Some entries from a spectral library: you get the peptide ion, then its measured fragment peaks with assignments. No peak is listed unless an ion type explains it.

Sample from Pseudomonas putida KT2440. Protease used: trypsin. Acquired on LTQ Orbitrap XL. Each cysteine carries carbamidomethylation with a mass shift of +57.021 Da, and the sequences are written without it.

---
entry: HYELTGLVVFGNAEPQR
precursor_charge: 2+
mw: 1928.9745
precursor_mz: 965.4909
masses: [273.13,301.13,400.23,412.16,430.17,543.26,771.38,814.41,913.48,918.44,956.49,956.99,1017.51,1116.57,1286.69,1387.72,1500.80,1629.87]
heights: [52,100,35,33,22,28,13,13,12,26,6,12,42,36,44,42,31,60]
label: ["a2+","b2+","y3+","b3-H2O+","b3+","b4+","y7+","b7+","b8+","y8+","precursor-H2O++","precursor-NH3++","y9+","y10+","y12+","y13+","y14+","y15+"]
Match confidence: 0.99

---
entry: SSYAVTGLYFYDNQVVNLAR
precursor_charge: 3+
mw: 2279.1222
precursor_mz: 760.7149
masses: [175.12,246.16,272.16,283.14,311.14,320.12,334.17,338.13,359.24,391.16,409.17,473.28,572.35,671.42,799.47,913.52,1011.52,1028.54,1191.61,1338.68]
heights: [13,13,12,19,3,41,6,31,6,3,36,45,100,61,12,24,4,36,40,27]
label: ["y1+","y2+","internal AVT","internal YF-CO","internal YF","b3-H2O+","internal YAV","b3+","y3+","b4-H2O+","b4+","y4+","y5+","y6+","y7+","y8+","y9-NH3+","y9+","y10+","y11+"]
Match confidence: 0.99